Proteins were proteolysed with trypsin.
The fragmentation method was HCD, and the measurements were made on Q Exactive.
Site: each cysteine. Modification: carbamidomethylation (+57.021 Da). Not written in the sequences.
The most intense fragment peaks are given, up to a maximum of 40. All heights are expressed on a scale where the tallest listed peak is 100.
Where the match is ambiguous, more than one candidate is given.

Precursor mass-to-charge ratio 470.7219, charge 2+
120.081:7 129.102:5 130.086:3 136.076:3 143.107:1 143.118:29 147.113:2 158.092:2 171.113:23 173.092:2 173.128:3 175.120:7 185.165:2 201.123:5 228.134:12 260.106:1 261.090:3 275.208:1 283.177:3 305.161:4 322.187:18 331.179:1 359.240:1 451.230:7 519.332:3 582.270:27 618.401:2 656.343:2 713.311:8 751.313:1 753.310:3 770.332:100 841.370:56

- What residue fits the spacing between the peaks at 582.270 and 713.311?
  gap=131.041; residue=methionine (M); residue mass=131.040

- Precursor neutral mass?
  By the relation M = (m/z − 1.00728) × 2, M is 939.429 Da.

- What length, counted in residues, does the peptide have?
  8 residues.

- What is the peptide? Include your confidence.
  VAGMMEFR
Confidence in the match: very high
Also possible: none

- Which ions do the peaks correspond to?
  175.120  y1
322.187  y2
451.230  y3
582.270  y4
713.311  y5
770.332  y6
841.370  y7
171.113  b2
228.134  b3
158.092  y1-NH3
305.161  y2-NH3
753.310  y6-NH3
143.118  a2
260.106  internal AGM
261.090  internal ME
120.081  imm F

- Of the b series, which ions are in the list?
  b2 and b3.